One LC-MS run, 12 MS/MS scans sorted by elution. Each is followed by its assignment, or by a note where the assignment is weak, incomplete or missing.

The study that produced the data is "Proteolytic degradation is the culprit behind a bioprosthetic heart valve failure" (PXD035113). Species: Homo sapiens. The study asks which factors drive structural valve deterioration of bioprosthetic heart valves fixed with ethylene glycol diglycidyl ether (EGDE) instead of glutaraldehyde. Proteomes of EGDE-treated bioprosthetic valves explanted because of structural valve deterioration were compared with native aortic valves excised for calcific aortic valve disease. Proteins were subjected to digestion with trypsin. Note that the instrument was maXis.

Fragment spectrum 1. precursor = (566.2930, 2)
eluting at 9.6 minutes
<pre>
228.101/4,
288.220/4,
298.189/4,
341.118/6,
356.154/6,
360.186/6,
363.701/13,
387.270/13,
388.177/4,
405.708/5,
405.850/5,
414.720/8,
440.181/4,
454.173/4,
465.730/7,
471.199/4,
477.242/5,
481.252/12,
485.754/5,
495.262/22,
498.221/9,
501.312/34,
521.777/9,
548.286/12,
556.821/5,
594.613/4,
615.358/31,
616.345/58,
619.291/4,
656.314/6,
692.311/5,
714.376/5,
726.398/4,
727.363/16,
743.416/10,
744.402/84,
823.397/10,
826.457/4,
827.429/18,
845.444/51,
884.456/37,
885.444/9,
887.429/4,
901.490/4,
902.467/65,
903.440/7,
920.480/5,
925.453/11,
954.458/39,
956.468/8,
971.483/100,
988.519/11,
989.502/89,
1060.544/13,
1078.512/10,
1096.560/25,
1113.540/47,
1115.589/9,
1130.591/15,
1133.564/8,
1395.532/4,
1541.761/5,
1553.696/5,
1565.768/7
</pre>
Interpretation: AASGTQN[Deamidated]NVLR (85%) or AASGTQ[Deamidated]NNVLR (10%)
Error: +3.0 ppm
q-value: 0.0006
Order not shown by the fragments: V9-R11
Assigned peaks for the first candidate: 971.48: y9-H2O, 989.50: y9, 744.40: y6, 902.47: y8, 616.35: y5, 845.44: y7, 884.46: y8-H2O, 501.31: y4, 495.26: y9^2, 827.43: y7-H2O, 727.36: y6-NH3, 387.27: y3, 1060.54: y10, 885.44: y8-NH3, 521.78: y10-H2O^2, 498.22: b6-H2O, 414.72: y7-NH3^2, 360.19: a5, 388.18: b5

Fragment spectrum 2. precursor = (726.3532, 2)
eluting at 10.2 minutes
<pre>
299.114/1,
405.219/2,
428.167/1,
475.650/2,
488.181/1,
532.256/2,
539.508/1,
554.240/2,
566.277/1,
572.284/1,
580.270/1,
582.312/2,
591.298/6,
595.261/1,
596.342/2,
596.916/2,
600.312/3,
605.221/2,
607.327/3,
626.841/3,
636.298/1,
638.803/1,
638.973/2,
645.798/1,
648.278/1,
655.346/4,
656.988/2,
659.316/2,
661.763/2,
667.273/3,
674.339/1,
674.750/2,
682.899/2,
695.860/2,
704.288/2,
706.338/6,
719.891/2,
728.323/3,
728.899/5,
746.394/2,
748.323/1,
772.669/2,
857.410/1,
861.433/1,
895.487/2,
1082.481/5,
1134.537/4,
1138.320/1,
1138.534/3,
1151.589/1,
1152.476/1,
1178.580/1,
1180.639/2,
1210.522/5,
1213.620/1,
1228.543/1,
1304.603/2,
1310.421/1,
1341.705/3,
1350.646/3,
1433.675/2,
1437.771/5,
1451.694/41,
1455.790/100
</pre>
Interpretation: not identified

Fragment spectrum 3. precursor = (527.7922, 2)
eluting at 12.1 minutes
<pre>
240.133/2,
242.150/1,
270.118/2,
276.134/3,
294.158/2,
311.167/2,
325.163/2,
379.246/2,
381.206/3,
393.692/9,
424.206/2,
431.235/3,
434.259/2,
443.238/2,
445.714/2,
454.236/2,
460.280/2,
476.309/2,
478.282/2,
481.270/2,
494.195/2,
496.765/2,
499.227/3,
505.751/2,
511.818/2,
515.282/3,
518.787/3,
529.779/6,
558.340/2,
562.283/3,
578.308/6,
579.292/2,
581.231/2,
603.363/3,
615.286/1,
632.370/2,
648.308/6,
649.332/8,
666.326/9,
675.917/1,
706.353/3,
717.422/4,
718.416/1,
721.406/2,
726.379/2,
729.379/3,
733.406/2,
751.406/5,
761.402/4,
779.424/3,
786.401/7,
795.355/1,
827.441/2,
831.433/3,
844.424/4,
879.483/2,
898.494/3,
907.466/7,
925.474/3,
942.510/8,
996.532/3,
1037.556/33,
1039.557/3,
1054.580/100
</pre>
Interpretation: RAVLYNYR (60%) or none of these (40%)
Assigned peaks: 1054.58: prec, 603.36: b5, 898.49: y7, 518.79: prec-H2O^2, 827.44: y6, 615.29: y4

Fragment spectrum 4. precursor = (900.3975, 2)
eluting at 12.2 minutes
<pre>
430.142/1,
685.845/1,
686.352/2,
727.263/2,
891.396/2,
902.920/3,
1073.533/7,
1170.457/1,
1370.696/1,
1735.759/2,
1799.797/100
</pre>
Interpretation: EGT[Dehydrated]C[Carbamidomethyl]PEAPTDEC[Carbamidomethyl]KPVK (25%) or E[Dehydrated]GTC[Carbamidomethyl]PEAPTDEC[Carbamidomethyl]KPVK (10%) or none of these (65%)
Assigned peaks for the first candidate: 1799.80: prec, 1073.53: y9, 727.26: b7, 891.40: prec-H2O^2, 685.85: y12^2, 430.14: b4

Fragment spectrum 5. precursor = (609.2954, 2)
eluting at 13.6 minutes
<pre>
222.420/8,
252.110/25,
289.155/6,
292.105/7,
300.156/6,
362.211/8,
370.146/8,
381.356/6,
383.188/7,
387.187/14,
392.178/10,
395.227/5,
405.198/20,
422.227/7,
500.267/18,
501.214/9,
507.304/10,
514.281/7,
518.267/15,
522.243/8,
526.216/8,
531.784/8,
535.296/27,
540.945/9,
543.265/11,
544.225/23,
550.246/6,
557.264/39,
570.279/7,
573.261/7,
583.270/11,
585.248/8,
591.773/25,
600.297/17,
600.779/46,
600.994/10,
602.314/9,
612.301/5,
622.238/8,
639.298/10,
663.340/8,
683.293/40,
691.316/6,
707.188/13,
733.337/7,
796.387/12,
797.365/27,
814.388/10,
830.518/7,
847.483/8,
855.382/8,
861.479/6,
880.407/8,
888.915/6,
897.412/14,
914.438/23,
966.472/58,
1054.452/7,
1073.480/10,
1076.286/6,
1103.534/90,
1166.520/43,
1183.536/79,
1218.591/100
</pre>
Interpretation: NHGILYDEEK (98%)
Error: +3.1 ppm
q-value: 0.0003
Order not shown by the fragments: G3-I4, Y6-D7, E8-K10
Assigned peaks: 1103.53: y9, 966.47: y8, 600.78: prec-NH3^2, 683.29: y5, 535.30: b5, 252.11: b2, 405.20: y3, 600.30: prec-H2O^2, 518.27: b5-NH3, 387.19: y3-H2O, 796.39: y6, 543.27: y9-H2O^2, 507.30: a5, 292.11: b3-NH3, 1054.45: b9-NH3

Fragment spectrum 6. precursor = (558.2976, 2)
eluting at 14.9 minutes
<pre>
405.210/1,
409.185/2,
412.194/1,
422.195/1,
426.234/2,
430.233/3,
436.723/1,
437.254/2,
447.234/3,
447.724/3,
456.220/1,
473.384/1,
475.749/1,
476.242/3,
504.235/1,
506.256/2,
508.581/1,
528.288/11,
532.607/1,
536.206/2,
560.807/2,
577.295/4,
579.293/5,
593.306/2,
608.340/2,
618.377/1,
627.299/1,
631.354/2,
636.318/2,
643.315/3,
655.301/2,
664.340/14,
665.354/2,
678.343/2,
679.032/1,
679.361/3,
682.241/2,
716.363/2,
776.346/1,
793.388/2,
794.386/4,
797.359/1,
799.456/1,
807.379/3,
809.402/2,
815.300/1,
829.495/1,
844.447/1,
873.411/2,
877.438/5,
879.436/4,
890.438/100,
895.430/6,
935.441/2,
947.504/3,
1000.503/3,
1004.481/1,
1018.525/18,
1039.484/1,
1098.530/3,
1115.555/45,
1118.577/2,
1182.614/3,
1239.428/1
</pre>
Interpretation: PKPEASFSPR (99%)
Error: +3.2 ppm
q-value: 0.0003
Order not shown by the fragments: S6-R10
Assigned peaks: 890.44: y8, 1018.53: y9, 664.34: y6, 1000.50: y9-H2O, 506.26: b5-NH3, 793.39: y7, 426.23: int. KPEA, 873.41: y8-NH3, 593.31: y5, 776.35: y7-NH3, 436.72: y8-H2O^2

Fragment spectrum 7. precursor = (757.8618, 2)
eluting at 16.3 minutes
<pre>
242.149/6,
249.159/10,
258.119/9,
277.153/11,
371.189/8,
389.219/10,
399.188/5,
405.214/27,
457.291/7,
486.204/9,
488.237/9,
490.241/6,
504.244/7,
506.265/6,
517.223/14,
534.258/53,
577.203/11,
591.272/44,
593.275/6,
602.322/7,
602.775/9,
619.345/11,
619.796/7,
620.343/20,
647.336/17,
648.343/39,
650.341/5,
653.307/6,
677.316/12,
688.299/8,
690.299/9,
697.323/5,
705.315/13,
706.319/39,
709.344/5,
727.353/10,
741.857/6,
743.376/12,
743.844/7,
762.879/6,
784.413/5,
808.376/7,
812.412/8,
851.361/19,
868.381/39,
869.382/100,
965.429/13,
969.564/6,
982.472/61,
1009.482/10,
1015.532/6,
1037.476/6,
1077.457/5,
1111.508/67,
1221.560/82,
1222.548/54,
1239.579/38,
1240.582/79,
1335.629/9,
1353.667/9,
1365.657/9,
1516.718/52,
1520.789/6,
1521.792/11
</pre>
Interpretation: YLQEIYNSN[Deamidated]NQK (75%) or YLQEIYNSNN[Deamidated]QK (20%)
Assigned peaks for the first candidate: 1221.56: y10-NH3, 1222.55: b10-H2O, 534.26: b4, 591.27: y5, 868.38: y7, 405.21: b3, 851.36: y7-NH3, 647.34: b5, 517.22: b4-NH3, 705.32: y6, 619.35: a5, 277.15: b2, 389.22: y3, 249.16: a2, 688.30: y6-NH3, 504.24: y4, 619.80: y10^2, 506.27: a4

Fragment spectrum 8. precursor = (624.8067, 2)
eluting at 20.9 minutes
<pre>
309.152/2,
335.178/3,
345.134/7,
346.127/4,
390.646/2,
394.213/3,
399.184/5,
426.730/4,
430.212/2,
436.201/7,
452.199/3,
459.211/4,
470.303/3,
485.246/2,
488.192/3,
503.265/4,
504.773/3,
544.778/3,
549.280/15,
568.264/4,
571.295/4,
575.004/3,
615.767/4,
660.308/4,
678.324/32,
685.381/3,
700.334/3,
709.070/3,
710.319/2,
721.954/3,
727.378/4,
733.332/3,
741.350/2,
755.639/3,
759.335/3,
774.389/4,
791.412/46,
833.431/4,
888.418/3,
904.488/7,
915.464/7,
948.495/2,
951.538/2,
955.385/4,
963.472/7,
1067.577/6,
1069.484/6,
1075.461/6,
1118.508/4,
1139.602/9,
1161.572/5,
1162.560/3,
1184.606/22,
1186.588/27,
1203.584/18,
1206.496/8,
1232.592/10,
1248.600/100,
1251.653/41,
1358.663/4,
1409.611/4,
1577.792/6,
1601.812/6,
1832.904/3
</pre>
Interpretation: NT[Dehydrated]M[Oxidation]ILEIC[Carbamidomethyl]TR (90%)
Error: -1.1 ppm
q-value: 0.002
Order not shown by the fragments: N1-M3, C8-R10
Assigned peaks: 791.41: y6, 678.32: y5, 549.28: y4, 904.49: y7, 436.20: y3, 774.39: y6-NH3, 660.31: y5-H2O, 571.30: b5, 700.33: b6

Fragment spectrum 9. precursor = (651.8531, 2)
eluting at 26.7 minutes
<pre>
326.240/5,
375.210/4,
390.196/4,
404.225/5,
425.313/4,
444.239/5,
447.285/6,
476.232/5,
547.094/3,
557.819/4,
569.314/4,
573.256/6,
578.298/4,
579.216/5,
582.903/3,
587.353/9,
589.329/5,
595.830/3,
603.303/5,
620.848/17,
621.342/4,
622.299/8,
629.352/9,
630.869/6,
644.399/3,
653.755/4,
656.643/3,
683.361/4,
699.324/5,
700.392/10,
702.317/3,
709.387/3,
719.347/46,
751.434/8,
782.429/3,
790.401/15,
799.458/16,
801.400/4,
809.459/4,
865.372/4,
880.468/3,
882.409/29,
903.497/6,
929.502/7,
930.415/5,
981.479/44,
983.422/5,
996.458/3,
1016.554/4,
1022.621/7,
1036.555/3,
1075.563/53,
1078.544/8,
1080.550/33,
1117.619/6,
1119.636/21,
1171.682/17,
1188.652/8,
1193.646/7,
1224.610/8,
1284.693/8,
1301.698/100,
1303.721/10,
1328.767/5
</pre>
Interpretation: [Carbamidomethyl]-GLFEVNPWKR (80%) or none of these (20%)
Assigned peaks: 1075.56: y8, 799.46: y6, 700.39: y5, 1188.65: y9, 603.30: b5, 375.21: b3, 683.36: y5-NH3, 569.31: y4-NH3, 782.43: y6-NH3

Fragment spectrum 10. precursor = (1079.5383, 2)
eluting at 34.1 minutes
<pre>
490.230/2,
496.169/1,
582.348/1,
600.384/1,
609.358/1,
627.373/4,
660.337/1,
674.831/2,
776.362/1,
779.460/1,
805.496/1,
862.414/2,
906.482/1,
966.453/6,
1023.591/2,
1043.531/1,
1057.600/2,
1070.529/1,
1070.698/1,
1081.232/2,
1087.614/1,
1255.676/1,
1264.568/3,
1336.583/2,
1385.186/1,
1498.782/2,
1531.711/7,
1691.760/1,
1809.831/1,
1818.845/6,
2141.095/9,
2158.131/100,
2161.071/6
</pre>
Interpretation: ILLQ[Deamidated]GTPVAQMTEDAVDAER (85%) or none of these (15%)
Error: -0.1 ppm
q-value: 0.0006
Order not shown by the fragments: Q4-T6, P7-A9, Q10-D14, A15-V16, D17-R20
Assigned peaks: 1531.71: y14, 966.45: y18^2, 1818.85: y17, 627.37: b6, 1264.57: y11, 490.23: y4, 1498.78: b14, 609.36: b6-H2O, 805.50: b8-H2O, 660.34: y6, 1070.53: prec-H2O^2

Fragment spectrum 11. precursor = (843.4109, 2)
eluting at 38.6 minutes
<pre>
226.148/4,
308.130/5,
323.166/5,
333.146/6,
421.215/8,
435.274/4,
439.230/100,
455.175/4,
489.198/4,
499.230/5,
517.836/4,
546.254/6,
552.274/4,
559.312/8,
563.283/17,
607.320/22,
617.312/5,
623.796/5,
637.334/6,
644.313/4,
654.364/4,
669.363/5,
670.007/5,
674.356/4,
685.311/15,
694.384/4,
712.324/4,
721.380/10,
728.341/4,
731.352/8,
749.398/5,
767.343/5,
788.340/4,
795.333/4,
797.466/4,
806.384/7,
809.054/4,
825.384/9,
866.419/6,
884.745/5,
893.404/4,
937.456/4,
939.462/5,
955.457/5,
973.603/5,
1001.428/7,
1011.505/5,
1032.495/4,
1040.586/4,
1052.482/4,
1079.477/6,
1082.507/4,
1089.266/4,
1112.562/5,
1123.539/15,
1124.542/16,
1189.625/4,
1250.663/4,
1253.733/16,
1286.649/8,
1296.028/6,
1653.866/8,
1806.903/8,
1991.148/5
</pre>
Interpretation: SIAQYWLGC[Carbamidomethyl]PAP[Oxidation]GHL (40%) or none of these (60%)
Assigned peaks: 439.23: y4, 607.32: y6, 563.28: b5, 1124.54: y10 M+1, 1123.54: y10, 731.35: b6-H2O, 546.25: b5-NH3, 767.34: y7, 937.46: y9

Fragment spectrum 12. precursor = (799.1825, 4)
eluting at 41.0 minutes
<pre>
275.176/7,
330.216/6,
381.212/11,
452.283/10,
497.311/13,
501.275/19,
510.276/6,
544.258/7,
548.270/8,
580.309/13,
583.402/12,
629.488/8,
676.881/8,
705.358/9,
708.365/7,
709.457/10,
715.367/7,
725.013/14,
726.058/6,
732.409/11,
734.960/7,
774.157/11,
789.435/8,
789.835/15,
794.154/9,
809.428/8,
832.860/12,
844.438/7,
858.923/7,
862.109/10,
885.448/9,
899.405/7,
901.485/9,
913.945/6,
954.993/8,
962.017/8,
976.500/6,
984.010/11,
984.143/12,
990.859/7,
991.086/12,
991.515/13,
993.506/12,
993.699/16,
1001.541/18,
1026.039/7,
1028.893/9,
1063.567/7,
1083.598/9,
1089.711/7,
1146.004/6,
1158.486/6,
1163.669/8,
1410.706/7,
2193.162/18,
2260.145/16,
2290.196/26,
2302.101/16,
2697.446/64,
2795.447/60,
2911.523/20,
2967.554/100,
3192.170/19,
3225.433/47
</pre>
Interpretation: LLGNVLVC[Carbamidomethyl]VLAH[Carbamidomethyl]HFGKEFTPPVQAAYQK (10%) or LLGNVLVC[Carbamidomethyl]VLAHH[Carbamidomethyl]FGKEFTPPVQAAYQK (10%) or LLGNVLVC[Carbamidomethyl]VLAHHFGK[Carbamidomethyl]EFTPPVQAAYQK (10%) or LLGNVLVC[Carbamidomethyl]VLAHHFGKE[Carbamidomethyl]FTPPVQAAYQK (5%) or none of these (65%)
Assigned peaks for the first candidate: 2967.55: y26, 2697.45: y23, 2290.20: b20, 501.28: y9^2, 1001.54: y9, 2193.16: b19, 580.31: y5, 497.31: b5, 381.21: b4-NH3, 709.46: b7, 862.11: y22^3, 275.18: y2, 708.37: y6